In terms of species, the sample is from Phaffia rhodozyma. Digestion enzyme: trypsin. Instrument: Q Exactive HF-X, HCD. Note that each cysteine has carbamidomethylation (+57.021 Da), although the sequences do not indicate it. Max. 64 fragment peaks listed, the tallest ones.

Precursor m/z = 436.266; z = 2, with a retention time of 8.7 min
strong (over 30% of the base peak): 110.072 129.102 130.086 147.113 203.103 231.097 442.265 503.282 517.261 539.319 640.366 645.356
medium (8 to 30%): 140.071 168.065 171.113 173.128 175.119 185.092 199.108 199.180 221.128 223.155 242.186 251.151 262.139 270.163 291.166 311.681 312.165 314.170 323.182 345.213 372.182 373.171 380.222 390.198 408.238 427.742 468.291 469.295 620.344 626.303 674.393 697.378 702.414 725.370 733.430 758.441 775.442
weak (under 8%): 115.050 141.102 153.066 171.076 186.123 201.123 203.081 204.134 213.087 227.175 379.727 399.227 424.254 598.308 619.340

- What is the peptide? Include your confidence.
  1. ILKPESGK | very high

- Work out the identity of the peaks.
  y1-H2O 129.102; y5 517.261; y1 147.113; y6 645.356; y1-NH3 130.086; a2 199.180; y7 758.441; y3 291.166; y6^2 323.182; y2-H2O 186.123; b2 227.175; y2 204.134; y7^2 379.727
Probably mixed in: TETPPPTK [z=2] - b2 231.097; y3 345.213; y4 442.265; y5 539.319; y6 640.366